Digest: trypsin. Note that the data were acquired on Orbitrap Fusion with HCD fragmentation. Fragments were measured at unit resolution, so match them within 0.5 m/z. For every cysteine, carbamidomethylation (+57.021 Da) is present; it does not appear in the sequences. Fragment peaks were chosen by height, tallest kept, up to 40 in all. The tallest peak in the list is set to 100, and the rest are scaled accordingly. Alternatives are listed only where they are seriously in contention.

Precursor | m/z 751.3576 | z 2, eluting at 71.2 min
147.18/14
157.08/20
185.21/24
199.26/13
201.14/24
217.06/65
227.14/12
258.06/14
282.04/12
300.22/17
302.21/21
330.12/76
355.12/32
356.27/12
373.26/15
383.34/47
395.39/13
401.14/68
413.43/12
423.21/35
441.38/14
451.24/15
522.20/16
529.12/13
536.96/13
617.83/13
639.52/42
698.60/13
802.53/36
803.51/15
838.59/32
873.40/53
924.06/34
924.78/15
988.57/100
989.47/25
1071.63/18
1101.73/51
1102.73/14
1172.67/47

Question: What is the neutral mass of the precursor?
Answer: The value is 1500.701 Da, the product of (m/z − 1.00728) and 2.

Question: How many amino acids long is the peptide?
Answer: Number of residues: 13.

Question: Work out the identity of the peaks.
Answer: 147.18 y(1), 199.26 b(2)-H2O, 217.06 b(2), 302.21 a(3), 330.12 b(3), 373.26 a(4), 383.34 b(4)-H2O, 401.14 b(4), 423.21 y(3), 639.52 y(5), 802.53 y(6), 803.51 y(6) isotope, 873.40 y(7), 988.57 y(8), 989.47 y(8) isotope, 1101.73 y(9), 1102.73 y(9) isotope, 1172.67 y(10)

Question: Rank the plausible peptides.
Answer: {"TDLAIDAYSEFEK": "99%"}